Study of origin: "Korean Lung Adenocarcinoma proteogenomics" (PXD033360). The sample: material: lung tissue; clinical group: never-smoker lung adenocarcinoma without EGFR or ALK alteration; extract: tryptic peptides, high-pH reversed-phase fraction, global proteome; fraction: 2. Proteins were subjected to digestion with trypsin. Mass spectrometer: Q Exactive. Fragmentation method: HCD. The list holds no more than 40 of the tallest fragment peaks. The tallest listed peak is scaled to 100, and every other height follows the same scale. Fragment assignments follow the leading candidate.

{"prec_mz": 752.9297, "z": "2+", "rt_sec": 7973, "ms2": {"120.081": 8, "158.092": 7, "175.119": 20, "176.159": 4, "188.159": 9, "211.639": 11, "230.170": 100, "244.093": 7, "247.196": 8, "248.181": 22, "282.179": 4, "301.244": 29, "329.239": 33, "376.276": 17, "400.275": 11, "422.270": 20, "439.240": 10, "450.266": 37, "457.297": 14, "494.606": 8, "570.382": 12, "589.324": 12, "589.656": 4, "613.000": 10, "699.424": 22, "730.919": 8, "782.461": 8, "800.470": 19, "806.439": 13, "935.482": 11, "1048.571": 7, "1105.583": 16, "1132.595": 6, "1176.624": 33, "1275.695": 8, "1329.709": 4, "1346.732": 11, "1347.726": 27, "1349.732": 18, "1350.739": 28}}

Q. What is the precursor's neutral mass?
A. Neutral mass: 1503.845 Da; formula: (m/z − 1.00728) × 2.

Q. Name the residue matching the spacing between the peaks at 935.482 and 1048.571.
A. gap=113.089; residue=leucine or isoleucine (L/I); residue mass=113.084

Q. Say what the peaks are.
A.
158.092: y1-NH3
175.119: y1
230.170: tag ion
301.244: a1
329.239: b1
400.275: b2
457.297: b3
570.382: b4
699.424: b5
782.461: b6-H2O
800.470: b6
806.439: y8
935.482: y9
1048.571: y10
1105.583: y11
1176.624: y12

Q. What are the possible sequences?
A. [TMT6plex]-VAGLETISTATGR
Conf.: 0.99
Other possibilities: none found